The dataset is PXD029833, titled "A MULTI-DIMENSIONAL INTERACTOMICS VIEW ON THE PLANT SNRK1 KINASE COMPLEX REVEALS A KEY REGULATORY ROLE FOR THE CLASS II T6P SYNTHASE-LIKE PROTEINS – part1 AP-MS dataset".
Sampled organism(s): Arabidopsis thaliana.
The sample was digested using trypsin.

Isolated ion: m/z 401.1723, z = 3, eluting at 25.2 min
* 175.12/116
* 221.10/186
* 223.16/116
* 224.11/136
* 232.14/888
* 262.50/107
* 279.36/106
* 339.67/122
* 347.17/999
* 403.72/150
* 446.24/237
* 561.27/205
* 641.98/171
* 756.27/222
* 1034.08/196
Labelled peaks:
- y1 +R, 175.12
- y2 +G, 232.14
- y3 +D, 347.17
- y4 +V, 446.24
- y5 +D, 561.27
- b8, 756.27
Putative peptide: GAM[+15.9949]HNGGDVDGR (0.90)
Mods: oxidation on M3 | Explained intensity: 67% | Measured neutral mass: 1200.495 Da